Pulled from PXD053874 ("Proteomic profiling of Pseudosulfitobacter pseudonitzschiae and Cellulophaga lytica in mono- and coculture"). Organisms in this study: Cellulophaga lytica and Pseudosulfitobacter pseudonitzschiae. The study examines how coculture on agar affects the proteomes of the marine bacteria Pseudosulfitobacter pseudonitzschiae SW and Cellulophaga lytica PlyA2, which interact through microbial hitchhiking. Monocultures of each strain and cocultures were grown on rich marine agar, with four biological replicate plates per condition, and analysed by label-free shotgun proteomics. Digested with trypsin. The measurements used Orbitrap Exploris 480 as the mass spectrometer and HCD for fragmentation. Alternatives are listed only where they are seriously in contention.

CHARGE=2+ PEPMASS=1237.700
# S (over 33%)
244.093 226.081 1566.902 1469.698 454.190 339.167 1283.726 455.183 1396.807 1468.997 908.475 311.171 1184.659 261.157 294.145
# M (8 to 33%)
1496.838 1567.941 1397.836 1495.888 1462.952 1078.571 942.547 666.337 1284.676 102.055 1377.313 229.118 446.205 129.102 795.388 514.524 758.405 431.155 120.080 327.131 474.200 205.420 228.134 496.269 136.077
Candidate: TTYTKAELAVLVEIASLTNAPIR
Assignment confidence: probable
Modified residues: none; Molecular formula: C111H188N28O35; Share of listed intensity explained: 31%; Backbone bonds with an ion: 8 of 22; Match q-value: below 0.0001
What each peak is: 102.055 -> immonium E; 136.077 -> immonium Y; 666.337 -> b6; 758.405 -> b14-NH3(2+); 795.388 -> b7; 908.475 -> b8; 942.547 -> y9; 1078.571 -> b10; 1184.659 -> y11; 1283.726 -> y12; 1396.807 -> y13; 1495.888 -> y14; 1566.902 -> y15